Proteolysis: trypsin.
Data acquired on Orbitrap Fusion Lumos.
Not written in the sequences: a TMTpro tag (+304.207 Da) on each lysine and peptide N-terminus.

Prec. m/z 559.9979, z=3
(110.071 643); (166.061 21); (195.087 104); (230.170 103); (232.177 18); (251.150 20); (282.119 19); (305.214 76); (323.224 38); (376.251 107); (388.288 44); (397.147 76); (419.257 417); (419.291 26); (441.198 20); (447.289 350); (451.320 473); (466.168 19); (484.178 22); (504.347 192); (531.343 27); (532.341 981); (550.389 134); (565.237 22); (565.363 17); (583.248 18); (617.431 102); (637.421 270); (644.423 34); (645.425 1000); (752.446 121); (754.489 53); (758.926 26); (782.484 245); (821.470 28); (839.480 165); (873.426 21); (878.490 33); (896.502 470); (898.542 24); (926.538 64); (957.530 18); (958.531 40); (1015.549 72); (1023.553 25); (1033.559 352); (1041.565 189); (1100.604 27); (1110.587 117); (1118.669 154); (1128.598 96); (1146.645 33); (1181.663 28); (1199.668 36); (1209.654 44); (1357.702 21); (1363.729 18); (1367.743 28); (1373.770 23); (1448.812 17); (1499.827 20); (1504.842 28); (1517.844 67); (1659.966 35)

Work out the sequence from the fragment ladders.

The uncharged mass of the precursor at m/z 559.9979 (3+) is 1676.972 Da.

Take water plus a proton (19.018) as the start and read the y series from the C-terminus:
y1 451.320: +432.302 = K(+304.21)
y2 550.389: +99.069 = V
y3 637.421: +87.032 = S
y4 752.446: +115.025 = D
y5 839.480: +87.034 = S
y6 896.502: +57.022 = G
y7 1033.559: +137.057 = H
y8 1146.645: +113.086 = L/I
Between the last y ion and the whole peptide (MH+): 531.33 = possibly A + R, or L/I + N, or Q + V, after taking off the terminal +304.21 (order not shown)

The b series goes from the N-terminus, and its starting value is a proton (1.007):
b1 419.257: +418.250 = N with the terminal +304.21
b2 532.341: +113.084 = L/I
b3 645.425: +113.084 = L/I
b4 782.484: +137.059 = H
b6 926.538: +144.054 = possibly G + S (order not shown)
b7 1041.565: +115.027 = D
b8 1128.598: +87.033 = S
What is left from the last b ion to MH+ less water: 531.37 = possibly K(+304.21) + V (order not shown)

So the match is NIIHGSDSVK, and its mass works out to 1676.971 Da. Telling L from I takes more than these masses.

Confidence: 0.99
Explained peaks: 110.071 Imm-H, 195.087 int HG, 251.150 int IH, 282.119 int HGS, 305.214 cleaved tag, 397.147 int HGSD, 419.257 b1, 451.320 y1, 504.347 a2, 532.341 b2, 550.389 y2, 617.431 a3, 637.421 y3, 645.425 b3, 752.446 y4, 754.489 a4, 782.484 b4, 821.470 y5-H2O, 839.480 y5, 878.490 y6-H2O, 896.502 y6, 898.542 a6, 926.538 b6, 1015.549 y7-H2O, 1023.553 b7-H2O, 1033.559 y7, 1041.565 b7, 1100.604 a8, 1110.587 b8-H2O, 1128.598 b8, 1146.645 y8, 1209.654 b9-H2O